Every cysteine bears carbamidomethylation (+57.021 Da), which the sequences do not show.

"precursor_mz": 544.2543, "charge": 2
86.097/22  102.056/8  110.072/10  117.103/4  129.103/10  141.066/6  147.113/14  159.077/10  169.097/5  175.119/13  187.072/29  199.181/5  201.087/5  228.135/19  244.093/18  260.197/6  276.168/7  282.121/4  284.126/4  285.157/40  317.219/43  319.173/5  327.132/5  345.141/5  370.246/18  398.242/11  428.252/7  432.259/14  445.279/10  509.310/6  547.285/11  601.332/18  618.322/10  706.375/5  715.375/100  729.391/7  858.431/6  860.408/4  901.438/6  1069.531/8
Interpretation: ADGEPADLSGR, firm, 99%
PTMs: none; Error: -0.1 ppm; Matched intensity: 47%; Cleavages seen: 8 of 10; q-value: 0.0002; Protein: Peptide chain release factor 1 (SRIMR7_36285, A0ABY3ZBE1); Position in protein: 67-77; Species: Streptomyces rimosus; Observed mass: 1086.494 Da; Order not fixed by the main ion series: A1-D2, S9-G10
Peak annotations: {"175.119": "y1+", "319.173": "y3+", "432.259": "y4+", "547.285": "y5+", "618.322": "y6+", "715.375": "y7+", "901.438": "y9+", "187.072": "b2+", "244.093": "b3+", "159.077": "a2+", "169.097": "int PA", "284.126": "int GEP", "86.097": "imm L/I", "102.056": "imm E"}

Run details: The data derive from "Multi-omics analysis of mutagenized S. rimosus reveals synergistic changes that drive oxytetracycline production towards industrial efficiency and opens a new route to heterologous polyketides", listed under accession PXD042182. The biological source of the sample is Streptomyces rimosus subsp. rimosus. Glass-bead lysis in ammonium bicarbonate, trifluoroethanol, DTT/iodoacetamide, trypsin digestion, SepPak cleanup; nanoLC C18 67 min gradient on Q Exactive Plus, data-dependent top 10 HCD; MaxQuant label-free quantification. The enzyme used for digestion was trypsin. Fragments with a clear isotope pattern were recalculated as singly charged ions.